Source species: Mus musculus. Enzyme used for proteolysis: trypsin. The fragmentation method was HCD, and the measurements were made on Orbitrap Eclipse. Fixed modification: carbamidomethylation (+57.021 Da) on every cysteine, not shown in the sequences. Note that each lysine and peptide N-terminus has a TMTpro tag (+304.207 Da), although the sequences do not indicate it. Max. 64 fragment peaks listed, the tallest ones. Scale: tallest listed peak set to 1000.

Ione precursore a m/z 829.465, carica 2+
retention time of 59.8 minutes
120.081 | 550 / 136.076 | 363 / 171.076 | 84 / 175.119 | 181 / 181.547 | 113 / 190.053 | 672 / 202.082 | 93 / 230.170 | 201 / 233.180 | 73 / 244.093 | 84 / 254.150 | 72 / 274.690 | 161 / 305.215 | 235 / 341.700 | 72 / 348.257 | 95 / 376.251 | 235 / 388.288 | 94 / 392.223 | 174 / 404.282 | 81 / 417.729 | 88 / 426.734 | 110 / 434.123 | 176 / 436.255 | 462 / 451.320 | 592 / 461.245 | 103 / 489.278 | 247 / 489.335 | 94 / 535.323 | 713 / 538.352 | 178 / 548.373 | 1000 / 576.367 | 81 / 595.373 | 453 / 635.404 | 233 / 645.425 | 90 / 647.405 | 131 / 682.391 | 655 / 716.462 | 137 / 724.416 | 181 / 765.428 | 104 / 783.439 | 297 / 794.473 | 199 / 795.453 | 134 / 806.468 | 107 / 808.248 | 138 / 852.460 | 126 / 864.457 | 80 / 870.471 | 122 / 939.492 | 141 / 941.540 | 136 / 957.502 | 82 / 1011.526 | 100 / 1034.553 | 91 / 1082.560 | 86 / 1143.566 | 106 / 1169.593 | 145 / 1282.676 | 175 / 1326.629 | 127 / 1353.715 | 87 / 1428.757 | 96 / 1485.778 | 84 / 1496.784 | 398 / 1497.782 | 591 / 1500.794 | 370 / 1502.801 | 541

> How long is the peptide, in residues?
12 residues in total.

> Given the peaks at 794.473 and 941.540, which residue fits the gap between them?
Subtraction gives 147.067, which matches the residue mass of phenylalanine (F) (147.068).

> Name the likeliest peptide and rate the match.
  ALSAFFVENSLR: 99%

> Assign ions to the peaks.
- 175.119: y1
- 489.278: y4
- 864.457: y7
- 1011.526: y8
- 1082.560: y9
- 1169.593: y10
- 1282.676: y11
- 376.251: b1
- 489.335: b2
- 576.367: b3
- 647.405: b4
- 794.473: b5
- 941.540: b6
- 348.257: a1
- 548.373: a3
- 120.081: imm. F
- 305.215: tag ion

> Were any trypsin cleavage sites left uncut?
No, none.

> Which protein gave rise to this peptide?
Conserved oligomeric Golgi complex subunit 6 (Cog6, Q8R3I3), residues 59 to 70.

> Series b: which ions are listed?
b1, b2, b3, b4, b5 and b6.